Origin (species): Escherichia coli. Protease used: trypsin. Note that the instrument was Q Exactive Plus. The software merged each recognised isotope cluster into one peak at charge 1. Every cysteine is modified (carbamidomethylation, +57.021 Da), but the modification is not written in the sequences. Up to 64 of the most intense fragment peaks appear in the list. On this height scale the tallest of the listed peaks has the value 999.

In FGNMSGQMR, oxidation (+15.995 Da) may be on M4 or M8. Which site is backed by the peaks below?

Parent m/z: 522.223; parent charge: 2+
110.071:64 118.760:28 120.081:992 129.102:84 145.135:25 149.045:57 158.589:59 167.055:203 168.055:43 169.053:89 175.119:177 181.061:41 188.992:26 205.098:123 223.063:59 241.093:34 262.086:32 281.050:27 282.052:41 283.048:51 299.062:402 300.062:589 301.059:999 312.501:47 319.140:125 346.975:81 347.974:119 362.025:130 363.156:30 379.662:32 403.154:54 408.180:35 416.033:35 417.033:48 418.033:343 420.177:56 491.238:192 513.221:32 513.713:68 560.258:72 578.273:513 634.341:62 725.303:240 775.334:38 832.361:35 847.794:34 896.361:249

The answer is M4, corresponding to FGNM[+15.9949]SGQMR. Ion(s) y4 at 491.238 and y5 at 578.273: match for M4, no match for M8.

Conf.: confident, 99%
Matched peaks:
F immonium: 120.081
y5: 578.273
y8: 896.361
y6: 725.303
y4: 491.238
y1: 175.119
b3: 319.140
b2: 205.098
y5-H2O: 560.258
precursor-NH3^2+: 513.713
y7^2+: 420.177
NM[+15.9949] internal: 262.086
precursor-H2O^2+: 513.221
y6^2+: 363.156